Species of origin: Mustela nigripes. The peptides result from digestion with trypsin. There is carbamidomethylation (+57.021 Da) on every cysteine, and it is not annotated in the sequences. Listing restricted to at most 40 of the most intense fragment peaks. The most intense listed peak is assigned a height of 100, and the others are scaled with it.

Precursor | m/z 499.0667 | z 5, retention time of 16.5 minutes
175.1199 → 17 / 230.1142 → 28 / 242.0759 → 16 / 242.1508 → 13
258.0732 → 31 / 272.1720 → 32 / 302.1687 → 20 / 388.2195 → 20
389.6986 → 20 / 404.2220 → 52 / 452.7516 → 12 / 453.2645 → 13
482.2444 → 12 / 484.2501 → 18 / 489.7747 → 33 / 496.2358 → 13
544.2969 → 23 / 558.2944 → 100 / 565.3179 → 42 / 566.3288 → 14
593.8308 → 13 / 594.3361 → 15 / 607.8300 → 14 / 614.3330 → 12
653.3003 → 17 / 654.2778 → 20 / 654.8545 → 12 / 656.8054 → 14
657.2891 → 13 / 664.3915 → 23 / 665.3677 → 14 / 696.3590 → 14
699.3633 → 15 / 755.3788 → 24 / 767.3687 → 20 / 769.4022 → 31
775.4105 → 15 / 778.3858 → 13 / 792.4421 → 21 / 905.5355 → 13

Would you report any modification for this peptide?
No, none.

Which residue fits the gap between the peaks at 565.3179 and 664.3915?
They sit 99.0736 apart, and that matches valine (V) (residue mass 99.0684).

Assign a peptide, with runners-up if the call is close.
  HRPRPYPPNVNEEIQVGHVPR [almost certain, 99%]

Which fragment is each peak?
m/z 175.1199: y1
m/z 272.1720: y2
m/z 565.3179: y5
m/z 664.3915: y6
m/z 792.4421: y7
m/z 905.5355: y8
m/z 453.2645: y8^2
m/z 404.2220: b6^2
m/z 452.7516: b7^2
m/z 302.1687: b7^3
m/z 558.2944: b9^2
m/z 607.8300: b10^2
m/z 775.4105: y7-NH3
m/z 388.2195: y7-NH3^2
m/z 242.1508: internal IQ

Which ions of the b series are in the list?
b6, b7, b9 and b10.

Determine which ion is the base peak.
The ion at m/z 558.2944 is b9^2, corresponding to the first 9 residues (HRPRPYPPN), charge 2+.

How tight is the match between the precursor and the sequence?
The m/z calculates to 499.0671, so the error is -0.9 ppm.